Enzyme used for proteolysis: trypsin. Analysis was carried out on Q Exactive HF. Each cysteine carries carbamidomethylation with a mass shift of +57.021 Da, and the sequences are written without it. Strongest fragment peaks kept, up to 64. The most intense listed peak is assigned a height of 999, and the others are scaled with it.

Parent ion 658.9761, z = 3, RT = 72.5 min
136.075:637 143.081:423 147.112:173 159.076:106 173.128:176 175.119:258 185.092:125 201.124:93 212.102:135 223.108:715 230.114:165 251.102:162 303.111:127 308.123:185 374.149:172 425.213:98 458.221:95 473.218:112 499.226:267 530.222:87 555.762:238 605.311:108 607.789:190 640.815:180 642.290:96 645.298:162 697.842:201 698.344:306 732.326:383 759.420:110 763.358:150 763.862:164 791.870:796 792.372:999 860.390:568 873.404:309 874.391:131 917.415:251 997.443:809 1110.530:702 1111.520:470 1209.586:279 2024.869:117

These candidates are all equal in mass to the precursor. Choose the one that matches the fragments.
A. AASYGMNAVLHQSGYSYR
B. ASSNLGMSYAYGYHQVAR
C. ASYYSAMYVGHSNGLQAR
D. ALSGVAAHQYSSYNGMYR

Answer: A, AASYGMNAVLHQSGYSYR. Matches among the b and y ions: 18 for A, 2 for B, 2 for C and 1 for D.

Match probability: 99%
Peak annotations:
mz,ion
136.075,imm. Y
143.081,b2
159.076,int. AS
175.119,y1
212.102,b3-H2O
223.108,int. SY-CO
230.114,b3
251.102,int. SY
303.111,int. GMN
308.123,int. SYG
374.149,int. GMNA
425.213,y3
499.226,y8(2+)
555.762,y9(2+)
605.311,y10(2+)
640.815,y11(2+)
645.298,y5
697.842,y12(2+)
698.344,y12(2+) iso1
732.326,y6
763.358,y13(2+)
763.862,y13(2+) iso1
791.870,y14(2+)
792.372,y14(2+) iso1
860.390,y7
873.404,y15(2+)
997.443,y8
1110.530,y9
1209.586,y10